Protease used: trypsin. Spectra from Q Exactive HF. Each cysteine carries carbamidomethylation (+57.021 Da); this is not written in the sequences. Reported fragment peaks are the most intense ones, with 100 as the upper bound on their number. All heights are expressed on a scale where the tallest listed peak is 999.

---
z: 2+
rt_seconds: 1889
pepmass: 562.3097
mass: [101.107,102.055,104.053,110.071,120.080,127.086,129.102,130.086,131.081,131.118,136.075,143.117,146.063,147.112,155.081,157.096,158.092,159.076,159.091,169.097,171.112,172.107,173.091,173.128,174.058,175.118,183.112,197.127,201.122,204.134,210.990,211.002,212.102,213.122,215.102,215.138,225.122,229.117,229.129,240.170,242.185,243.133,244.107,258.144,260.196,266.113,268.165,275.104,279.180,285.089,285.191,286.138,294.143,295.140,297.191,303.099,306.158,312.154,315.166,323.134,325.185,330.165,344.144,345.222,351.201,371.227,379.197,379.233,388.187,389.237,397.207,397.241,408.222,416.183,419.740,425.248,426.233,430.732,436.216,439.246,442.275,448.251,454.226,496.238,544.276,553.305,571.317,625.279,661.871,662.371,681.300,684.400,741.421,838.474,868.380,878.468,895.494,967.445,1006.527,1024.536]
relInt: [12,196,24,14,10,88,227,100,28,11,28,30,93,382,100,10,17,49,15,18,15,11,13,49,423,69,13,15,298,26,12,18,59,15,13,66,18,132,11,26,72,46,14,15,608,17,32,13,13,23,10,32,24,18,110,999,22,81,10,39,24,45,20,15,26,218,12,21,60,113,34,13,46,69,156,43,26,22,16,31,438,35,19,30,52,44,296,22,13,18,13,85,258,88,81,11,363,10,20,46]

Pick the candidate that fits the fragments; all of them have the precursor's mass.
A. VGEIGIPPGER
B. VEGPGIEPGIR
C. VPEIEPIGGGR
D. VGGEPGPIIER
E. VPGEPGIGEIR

B, namely VEGPGIEPGIR. Matching the b and y ions to the spectrum gives 6 for A, 13 for B, 3 for C, 4 for D and 4 for E.

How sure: confident, 99%
Identified fragments:
m/z 102.055: E immonium
m/z 158.092: y1-NH3
m/z 175.118: y1
m/z 201.122: a2
m/z 212.102: int. GPG
m/z 229.117: b2
m/z 258.144: a3
m/z 268.165: int. PGI
m/z 286.138: b3
m/z 325.185: int. GPGI
m/z 345.222: y3
m/z 397.207: int. PGIE
m/z 419.740: y8²⁺
m/z 425.248: y4-NH3
m/z 439.246: y9-H2O²⁺
m/z 442.275: y4
m/z 448.251: y9²⁺
m/z 571.317: y5
m/z 684.400: y6
m/z 741.421: y7
m/z 838.474: y8
m/z 878.468: y9-NH3
m/z 895.494: y9
m/z 1006.527: y10-H2O
m/z 1024.536: y10
Apparently also in the isolation window: SAVGWEYEGK, 2+, precursor 563.27. Ions: y1 147.112, b2 159.076, y2 204.134, b4 315.166, y4 496.238, y5 625.279, y7 868.380, y8 967.445